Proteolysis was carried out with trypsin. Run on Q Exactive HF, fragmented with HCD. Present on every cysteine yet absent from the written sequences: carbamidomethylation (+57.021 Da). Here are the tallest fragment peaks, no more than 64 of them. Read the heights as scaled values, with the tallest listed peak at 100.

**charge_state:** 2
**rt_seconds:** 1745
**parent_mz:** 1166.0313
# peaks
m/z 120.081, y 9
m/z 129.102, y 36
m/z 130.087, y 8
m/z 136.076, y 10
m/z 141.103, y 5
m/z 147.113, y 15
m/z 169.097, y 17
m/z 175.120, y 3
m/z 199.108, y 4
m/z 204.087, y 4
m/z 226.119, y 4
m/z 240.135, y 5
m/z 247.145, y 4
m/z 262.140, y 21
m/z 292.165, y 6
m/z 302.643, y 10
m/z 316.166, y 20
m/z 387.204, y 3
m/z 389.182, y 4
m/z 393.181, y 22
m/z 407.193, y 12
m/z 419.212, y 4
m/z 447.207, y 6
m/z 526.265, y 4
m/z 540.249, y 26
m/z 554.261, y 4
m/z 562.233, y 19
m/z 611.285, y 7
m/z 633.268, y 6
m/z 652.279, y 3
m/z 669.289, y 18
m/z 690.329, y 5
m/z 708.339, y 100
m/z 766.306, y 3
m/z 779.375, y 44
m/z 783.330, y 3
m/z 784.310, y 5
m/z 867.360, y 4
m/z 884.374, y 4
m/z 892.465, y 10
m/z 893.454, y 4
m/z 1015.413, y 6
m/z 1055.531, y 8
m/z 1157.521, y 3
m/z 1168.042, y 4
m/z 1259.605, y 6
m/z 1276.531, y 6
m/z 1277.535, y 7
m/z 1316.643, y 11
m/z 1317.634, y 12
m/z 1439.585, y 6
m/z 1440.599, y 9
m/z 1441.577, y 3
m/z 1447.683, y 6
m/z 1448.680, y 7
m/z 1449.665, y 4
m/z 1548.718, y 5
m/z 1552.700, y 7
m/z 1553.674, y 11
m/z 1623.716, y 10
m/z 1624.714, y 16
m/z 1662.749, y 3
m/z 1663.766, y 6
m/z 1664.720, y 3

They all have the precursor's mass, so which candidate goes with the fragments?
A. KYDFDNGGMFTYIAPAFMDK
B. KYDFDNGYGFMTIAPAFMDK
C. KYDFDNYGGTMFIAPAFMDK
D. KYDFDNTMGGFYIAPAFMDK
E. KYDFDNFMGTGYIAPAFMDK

The answer is D, KYDFDNTMGGFYIAPAFMDK. Matches (b and y ions) = 20 for A, 18 for B, 18 for C, 25 for D and 20 for E.

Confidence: 99%
Ion assignments: 120.081 immonium F, 129.102 y1-H2O, 130.087 y1-NH3, 136.076 immonium Y, 141.103 AP-CO internal, 147.113 y1, 169.097 AP internal, 240.135 APA internal, 262.140 y2, 292.165 b2, 316.166 PAF internal, 387.204 APAF internal, 389.182 b3-H2O, 393.181 y3, 407.193 b3, 447.207 PAFM internal, 526.265 a4, 540.249 y4, 554.261 b4, 562.233 PAFMD internal, 611.285 y5, 669.289 b5, 690.329 y6-H2O, 708.339 y6, 766.306 b6-NH3, 779.375 y7, 783.330 b6, 867.360 b7-NH3, 884.374 b7, 892.465 y8, 1015.413 b8, 1055.531 y9, 1157.521 p-NH3(2+), 1259.605 y11, 1276.531 b11, 1277.535 b11 iso1, 1316.643 y12, 1439.585 b12, 1440.599 b12 iso1, 1447.683 y13, 1448.680 y13 iso1, 1548.718 y14, 1552.700 b13, 1623.716 b14, 1624.714 b14 iso1, 1662.749 y15, 1663.766 y15 iso1